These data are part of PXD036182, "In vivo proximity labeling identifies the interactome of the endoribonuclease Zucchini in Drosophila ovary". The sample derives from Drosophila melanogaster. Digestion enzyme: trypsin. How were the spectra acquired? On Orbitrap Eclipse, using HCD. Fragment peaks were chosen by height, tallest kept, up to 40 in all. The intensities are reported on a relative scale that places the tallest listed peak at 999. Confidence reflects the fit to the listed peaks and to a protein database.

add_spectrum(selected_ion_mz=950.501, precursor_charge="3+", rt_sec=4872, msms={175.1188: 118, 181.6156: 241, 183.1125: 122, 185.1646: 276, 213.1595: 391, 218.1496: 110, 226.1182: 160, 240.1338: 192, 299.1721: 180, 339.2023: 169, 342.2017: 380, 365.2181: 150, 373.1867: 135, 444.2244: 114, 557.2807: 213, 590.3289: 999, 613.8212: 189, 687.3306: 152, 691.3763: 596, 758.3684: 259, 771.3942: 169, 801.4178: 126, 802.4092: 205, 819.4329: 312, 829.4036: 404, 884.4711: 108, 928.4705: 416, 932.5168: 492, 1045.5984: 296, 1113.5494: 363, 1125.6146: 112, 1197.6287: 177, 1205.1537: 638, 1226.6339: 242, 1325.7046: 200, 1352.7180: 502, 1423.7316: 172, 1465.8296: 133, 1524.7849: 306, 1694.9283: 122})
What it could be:
  [Carbamidomethyl]-GKEDSLAAVGQLVTAFC[Carbamidomethyl]ILQTPQFAK - 45%
  GK[Carbamidomethyl]EDSLAAVGQLVTAFC[Carbamidomethyl]ILQTPQFAK - 25%
  anything else - 30%
The doubt is over which residue is modified.
Measured neutral mass: 2848.481 Da
Labelled peaks, taking the likeliest candidate: y3^2+ at 183.1125, LV-28 internal at 185.1646, LV internal at 213.1595, y2 at 218.1496, b2-17 at 226.1182, GQL internal at 299.1721, y3 at 365.2181, PQF internal at 373.1867, PQFA internal at 444.2244, b11^2+ at 557.2807, y5 at 590.3289, b12^2+ at 613.8212, b6 at 687.3306, y6 at 691.3763, b7 at 758.3684, y7-18 at 801.4178, y7-17 at 802.4092, y7 at 819.4329, b8 at 829.4036, b9 at 928.4705, y8 at 932.5168, y9 at 1045.5984, b11 at 1113.5494, b12 at 1226.6339, b13 at 1325.7046, y12 at 1423.7316, y13 at 1524.7849